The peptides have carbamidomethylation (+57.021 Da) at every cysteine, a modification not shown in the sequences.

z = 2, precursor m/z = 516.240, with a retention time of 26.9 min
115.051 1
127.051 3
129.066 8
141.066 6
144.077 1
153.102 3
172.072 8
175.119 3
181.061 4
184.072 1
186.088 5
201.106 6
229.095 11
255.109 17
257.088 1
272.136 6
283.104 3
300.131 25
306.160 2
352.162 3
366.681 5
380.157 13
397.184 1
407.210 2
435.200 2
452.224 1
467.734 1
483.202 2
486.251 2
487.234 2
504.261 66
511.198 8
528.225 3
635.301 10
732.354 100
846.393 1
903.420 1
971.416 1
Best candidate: AGGNPMPTMR [very high, 99%]
Matched intensity: 85%
Backbone bonds with an ion: 8 of 9
From protein: Fibroblast growth factor receptor 2 (FGFR2, P21802)
Organism: Homo sapiens
Precursor neutral mass: 1030.465 Da
What each peak is: 175.12: y1 | 306.16: y2 | 407.21: y3 | 504.26: y4 | 635.30: y5 | 732.35: y6 | 366.68: y6^2 | 846.39: y7 | 903.42: y8 | 129.07: b2 | 186.09: b3 | 300.13: b4 | 397.18: b5 | 528.23: b6 | 486.25: y4-18 | 487.23: y4-17 | 283.10: b4-17 | 380.16: b5-17 | 511.20: b6-17 | 272.14: a4 | 115.05: internal-GG | 144.08: internal-GN-28 | 172.07: internal-GN | 229.10: internal-GGN

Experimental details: In terms of species, the sample is from Homo sapiens. Fragmented by HCD.